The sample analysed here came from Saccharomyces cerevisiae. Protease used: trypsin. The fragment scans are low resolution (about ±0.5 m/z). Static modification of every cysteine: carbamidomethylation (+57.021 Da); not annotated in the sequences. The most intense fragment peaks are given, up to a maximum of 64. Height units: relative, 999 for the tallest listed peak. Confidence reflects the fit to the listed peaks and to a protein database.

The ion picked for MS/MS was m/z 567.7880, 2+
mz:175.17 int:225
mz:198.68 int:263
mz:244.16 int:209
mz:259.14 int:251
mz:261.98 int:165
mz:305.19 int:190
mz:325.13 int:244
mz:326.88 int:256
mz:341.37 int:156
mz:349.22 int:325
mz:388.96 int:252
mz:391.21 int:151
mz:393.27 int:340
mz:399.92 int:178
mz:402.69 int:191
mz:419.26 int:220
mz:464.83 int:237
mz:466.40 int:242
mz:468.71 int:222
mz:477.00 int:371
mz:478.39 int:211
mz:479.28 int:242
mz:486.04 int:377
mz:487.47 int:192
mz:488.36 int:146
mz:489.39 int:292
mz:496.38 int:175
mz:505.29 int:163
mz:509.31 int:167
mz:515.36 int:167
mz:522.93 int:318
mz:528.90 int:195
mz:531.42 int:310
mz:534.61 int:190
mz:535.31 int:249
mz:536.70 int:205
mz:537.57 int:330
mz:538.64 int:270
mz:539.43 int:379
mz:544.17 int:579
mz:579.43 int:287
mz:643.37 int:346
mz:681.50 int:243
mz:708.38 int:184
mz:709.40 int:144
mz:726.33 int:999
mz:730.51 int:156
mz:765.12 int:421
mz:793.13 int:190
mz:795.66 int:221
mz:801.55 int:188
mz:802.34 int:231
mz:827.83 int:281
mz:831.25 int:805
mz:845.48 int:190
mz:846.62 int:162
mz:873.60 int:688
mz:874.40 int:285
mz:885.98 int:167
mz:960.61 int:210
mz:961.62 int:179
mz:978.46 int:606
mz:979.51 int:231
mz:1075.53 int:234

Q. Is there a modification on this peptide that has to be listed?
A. None.

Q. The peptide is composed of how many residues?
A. 9 residues in total.

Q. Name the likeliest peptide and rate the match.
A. RFTSSFFSR (99%)

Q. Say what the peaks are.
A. [(175.17, "y1"), (244.16, "y2-H2O"), (261.98, "y2"), (391.21, "y3-H2O"), (579.43, "b5"), (643.37, "y5"), (708.38, "b6-H2O"), (726.33, "b6"), (730.51, "y6"), (831.25, "y7"), (873.60, "b7"), (874.40, "b7 M+1"), (960.61, "b8"), (978.46, "y8"), (979.51, "y8 M+1")]

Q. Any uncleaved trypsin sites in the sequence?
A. Yes; the enzyme missed 1, after R1.